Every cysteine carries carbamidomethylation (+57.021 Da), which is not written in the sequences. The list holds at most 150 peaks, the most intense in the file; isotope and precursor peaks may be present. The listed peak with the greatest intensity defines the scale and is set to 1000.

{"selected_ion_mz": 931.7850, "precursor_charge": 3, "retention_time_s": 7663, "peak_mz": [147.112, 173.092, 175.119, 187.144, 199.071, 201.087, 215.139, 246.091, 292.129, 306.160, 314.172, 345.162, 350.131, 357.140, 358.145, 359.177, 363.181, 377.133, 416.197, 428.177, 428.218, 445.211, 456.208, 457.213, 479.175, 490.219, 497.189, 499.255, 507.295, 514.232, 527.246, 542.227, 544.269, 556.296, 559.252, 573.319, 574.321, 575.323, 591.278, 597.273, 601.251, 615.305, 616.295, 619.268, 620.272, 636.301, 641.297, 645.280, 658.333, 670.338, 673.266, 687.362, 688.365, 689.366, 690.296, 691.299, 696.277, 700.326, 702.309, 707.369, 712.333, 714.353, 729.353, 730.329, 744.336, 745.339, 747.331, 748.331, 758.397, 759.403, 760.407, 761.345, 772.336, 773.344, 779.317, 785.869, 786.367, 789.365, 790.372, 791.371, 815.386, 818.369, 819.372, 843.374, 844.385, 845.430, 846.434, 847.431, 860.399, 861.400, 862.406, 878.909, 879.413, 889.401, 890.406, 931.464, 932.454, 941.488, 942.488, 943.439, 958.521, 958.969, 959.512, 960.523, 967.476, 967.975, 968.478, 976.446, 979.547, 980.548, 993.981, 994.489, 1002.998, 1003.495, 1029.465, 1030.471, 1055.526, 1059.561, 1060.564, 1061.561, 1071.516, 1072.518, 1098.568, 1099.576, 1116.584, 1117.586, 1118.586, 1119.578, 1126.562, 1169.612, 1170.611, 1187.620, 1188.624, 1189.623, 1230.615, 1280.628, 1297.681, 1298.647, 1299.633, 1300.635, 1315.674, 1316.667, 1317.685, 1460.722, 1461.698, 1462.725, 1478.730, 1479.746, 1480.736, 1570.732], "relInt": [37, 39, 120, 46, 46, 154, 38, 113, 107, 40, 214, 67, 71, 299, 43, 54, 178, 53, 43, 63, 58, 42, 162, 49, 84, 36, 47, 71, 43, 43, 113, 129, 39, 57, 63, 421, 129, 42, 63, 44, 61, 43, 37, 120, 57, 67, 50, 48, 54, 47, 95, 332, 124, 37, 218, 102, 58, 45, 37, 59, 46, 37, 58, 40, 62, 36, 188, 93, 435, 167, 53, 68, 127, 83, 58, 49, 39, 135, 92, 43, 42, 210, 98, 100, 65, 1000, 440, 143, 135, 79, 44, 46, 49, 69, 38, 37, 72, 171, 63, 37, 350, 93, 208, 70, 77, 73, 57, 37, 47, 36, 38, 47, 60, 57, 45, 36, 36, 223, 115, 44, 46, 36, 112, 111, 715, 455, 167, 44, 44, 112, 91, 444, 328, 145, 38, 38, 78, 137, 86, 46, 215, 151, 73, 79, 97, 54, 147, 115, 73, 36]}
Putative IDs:
* AELMNMVAPSGDVYQAGTLSANPIGMR - secure
Monoisotopic mass: 2792.3296 Da
Mass error: +1.3 ppm
Intensity explained: 74%
Cleavages seen: 20 of 26
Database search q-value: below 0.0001
Species: Bdellovibrio bacteriovorus
Neutral mass: 2792.333 Da
Assigned peaks: 173.092 [a2] | 175.119 [y1] | 187.144 [TL-CO internal] | 201.087 [b2] | 215.139 [TL internal] | 246.091 [MN internal] | 292.129 [YQ internal] | 306.160 [y2] | 314.172 [b3] | 345.162 [NMV internal] | 357.140 [PSGD internal] | 358.145 [PSGD internal iso1] | 359.177 [LMN internal] | 363.181 [y3] | 377.133 [MNM internal] | 416.197 [NMVA internal] | 445.211 [b4] | 456.208 [PSGDV internal] | 457.213 [PSGDV internal iso1] | 490.219 [LMNM internal] | 542.227 [b5-NH3] | 556.296 [y5-NH3] | 559.252 [b5] | 573.319 [y5] | 574.321 [y5 iso1] | 575.323 [y5 iso2] | 619.268 [PSGDVY internal] | 620.272 [PSGDVY internal iso1] | 670.338 [y6-NH3] | 673.266 [b6-NH3] | 687.362 [y6] | 688.365 [y6 iso1] | 689.366 [y6 iso2] | 690.296 [b6] | 691.299 [b6 iso1] | 758.397 [y7] | 759.403 [y7 iso1] | 760.407 [y7 iso2] | 772.336 [b7-NH3] | 773.344 [b7-NH3 iso1] | 789.365 [b7] | 790.372 [b7 iso1] | 791.371 [b7 iso2] | 843.374 [b8-NH3] | 845.430 [y8] | 846.434 [y8 iso1] | 847.431 [y8 iso2] | 860.399 [b8] | 861.400 [b8 iso1] | 862.406 [b8 iso2] | 941.488 [y9-NH3] | 942.488 [y9-NH3 iso1] | 958.521 [y9] | 958.969 [y19-NH3^2] | 967.476 [y19^2] | 967.975 [y19^2 iso1] | 968.478 [y19^2 iso2] | 993.981 [y20-H2O^2] | 994.489 [y20-H2O^2 iso1] | 1002.998 [y20^2] | 1003.495 [y20^2 iso1] | 1059.561 [y10] | 1060.564 [y10 iso1] | 1061.561 [y10 iso2] | 1098.568 [y11-H2O] | 1099.576 [y11-H2O iso1] | 1116.584 [y11] | 1117.586 [y11 iso1] | 1118.586 [y11 iso2] | 1169.612 [y12-H2O] | 1170.611 [y12-H2O iso1] | 1187.620 [y12] | 1188.624 [y12 iso1] | 1189.623 [y12 iso2] | 1297.681 [y13-H2O] | 1298.647 [y13-NH3] | 1315.674 [y13] | 1316.667 [y13 iso1] | 1460.722 [y14-H2O] | 1478.730 [y14]

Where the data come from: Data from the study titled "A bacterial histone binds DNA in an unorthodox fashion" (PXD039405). Conditions of this sample: organism: Bdellovibrio bacteriovorus; material: cells; extract: whole cell extract; method: Q Exactive, HCD, 120 min gradient. Digested with trypsin. Fragmentation used: HCD.